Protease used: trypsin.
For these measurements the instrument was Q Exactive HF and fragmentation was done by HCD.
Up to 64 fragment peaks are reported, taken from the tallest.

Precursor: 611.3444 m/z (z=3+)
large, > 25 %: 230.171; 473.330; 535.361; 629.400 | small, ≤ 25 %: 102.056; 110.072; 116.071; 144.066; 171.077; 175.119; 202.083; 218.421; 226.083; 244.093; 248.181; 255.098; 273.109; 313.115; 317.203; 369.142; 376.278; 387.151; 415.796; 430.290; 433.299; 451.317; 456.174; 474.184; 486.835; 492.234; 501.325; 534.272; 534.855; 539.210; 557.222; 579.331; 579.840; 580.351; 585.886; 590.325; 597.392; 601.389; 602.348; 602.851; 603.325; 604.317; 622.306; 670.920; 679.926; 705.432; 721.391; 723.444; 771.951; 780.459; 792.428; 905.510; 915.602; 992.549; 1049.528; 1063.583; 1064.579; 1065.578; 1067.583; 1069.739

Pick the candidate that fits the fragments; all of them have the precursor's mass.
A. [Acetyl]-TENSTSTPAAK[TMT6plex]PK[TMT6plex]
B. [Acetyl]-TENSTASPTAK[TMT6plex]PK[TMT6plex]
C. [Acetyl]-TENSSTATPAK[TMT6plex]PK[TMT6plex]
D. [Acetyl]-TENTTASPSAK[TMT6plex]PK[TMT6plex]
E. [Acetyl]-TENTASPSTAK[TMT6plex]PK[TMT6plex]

Answer: A
Matched b and y ions stand at 15 for A, 12 for B, 12 for C, 9 for D and 9 for E.

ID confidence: secure, 99%
Peak assignments:
- y6(2+), 535.36
- y2, 473.33
- cleaved tag, 230.17
- y8(2+), 629.40
- y9(2+), 679.93
- b2-H2O, 255.10
- y7(2+), 585.89
- E immonium, 102.06
- int(EN-H2O), 226.08
- y10(2+), 723.44
- int(EN), 244.09
- b4-H2O, 456.17
- b3, 387.15
- int(PAAK[TMT6plex]), 597.39
- y1, 376.28
- b4, 474.18
- b3-H2O, 369.14
- y4(2+), 451.32
- y3(2+), 415.80
- int(NS), 202.08
- b1, 144.07
- y11(2+), 780.46
- y5(2+), 486.84
- b5-H2O, 557.22
- y11-NH3(2+), 771.95
- b2, 273.11
- y9-H2O(2+), 670.92
- a1, 116.07